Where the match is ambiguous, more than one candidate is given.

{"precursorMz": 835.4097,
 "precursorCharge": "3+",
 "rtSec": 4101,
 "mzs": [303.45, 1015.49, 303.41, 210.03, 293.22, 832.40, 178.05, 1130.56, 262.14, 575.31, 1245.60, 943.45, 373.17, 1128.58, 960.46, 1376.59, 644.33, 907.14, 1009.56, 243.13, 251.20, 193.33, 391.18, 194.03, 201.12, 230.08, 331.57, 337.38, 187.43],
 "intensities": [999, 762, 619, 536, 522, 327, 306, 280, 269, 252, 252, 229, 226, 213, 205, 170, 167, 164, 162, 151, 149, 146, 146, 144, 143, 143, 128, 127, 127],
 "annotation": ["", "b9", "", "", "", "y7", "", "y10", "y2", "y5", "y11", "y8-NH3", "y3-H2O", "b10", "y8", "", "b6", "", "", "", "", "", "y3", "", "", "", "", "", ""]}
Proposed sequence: IKSEADLEEIMDGLQEQALEDK
Probability: 90%
PTMs: none | Backbone bonds with an ion: 10 of 21 | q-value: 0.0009 | Protein: SANT domain-containing protein (Dvir\GJ16605, A0A0Q9W733) | Species: Drosophila virilis | Neutral mass: 2503.207 Da | Residues whose order the peaks leave open: I1-D6, L7-E9, G13-L14, E16-Q17, A18-L19, D21-K22

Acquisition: Organism(s): Drosophila virilis. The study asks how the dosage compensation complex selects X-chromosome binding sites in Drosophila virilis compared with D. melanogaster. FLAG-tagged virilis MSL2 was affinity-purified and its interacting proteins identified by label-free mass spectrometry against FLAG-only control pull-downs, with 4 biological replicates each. The sample: treatment: FLAG-only control pull-down; extract: anti-FLAG affinity purification, on-bead tryptic digest. The digest was prepared with trypsin. Instrument and fragmentation method: Q Exactive HF, HCD.